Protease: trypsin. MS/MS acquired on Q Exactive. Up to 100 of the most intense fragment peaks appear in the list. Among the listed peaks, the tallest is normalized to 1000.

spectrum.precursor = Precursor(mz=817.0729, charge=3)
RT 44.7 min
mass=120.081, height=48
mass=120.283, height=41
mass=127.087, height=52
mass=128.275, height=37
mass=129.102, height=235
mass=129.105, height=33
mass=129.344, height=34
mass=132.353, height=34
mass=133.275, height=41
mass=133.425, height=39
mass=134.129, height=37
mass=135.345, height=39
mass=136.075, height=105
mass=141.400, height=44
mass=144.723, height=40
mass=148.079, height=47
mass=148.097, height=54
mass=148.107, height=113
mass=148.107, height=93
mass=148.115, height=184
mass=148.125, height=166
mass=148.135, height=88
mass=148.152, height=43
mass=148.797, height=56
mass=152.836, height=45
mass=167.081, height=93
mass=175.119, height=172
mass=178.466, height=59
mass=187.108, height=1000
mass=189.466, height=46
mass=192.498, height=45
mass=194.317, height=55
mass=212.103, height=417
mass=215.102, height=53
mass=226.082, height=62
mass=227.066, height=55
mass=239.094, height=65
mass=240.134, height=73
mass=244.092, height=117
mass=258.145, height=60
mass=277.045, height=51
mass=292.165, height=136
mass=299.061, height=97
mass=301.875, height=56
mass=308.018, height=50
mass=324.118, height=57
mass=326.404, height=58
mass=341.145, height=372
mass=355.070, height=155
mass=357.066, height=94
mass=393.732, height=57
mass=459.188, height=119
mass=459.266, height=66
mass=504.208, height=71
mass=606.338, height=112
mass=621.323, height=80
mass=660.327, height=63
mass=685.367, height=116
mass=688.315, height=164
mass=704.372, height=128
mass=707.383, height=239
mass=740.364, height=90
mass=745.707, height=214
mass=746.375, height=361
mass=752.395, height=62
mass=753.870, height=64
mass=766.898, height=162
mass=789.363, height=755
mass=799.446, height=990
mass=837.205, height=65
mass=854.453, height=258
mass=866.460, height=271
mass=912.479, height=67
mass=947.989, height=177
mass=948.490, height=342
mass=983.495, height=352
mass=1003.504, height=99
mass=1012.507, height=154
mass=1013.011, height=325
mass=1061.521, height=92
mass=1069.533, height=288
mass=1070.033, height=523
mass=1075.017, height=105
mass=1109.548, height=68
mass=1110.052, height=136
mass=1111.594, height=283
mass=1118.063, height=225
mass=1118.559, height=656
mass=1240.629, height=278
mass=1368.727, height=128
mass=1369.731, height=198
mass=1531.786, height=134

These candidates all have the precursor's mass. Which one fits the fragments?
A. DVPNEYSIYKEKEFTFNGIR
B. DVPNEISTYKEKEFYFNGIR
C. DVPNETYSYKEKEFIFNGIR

A, that is, DVPNEYSIYKEKEFTFNGIR.

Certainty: secure
Peak assignments:
mz,ion
120.08,imm F
136.08,imm Y
175.12,y1+
187.11,a2+
215.10,b2+
341.15,PNE internal
459.27,y4+
504.21,PNEY internal
606.34,y5+
707.38,y6+
745.71,y18+++
854.45,y7+
866.46,y14++
947.99,y15++
948.49,y15++ isotope
983.50,y8+
1003.50,y16-H2O++
1012.51,y16++
1013.01,y16++ isotope
1069.53,y17++
1070.03,y17++ isotope
1109.55,y18-NH3++
1110.05,y18-NH3++ isotope
1111.59,y9+
1118.06,y18++
1240.63,y10+
1368.73,y11+
1369.73,y11+ isotope
1531.79,y12+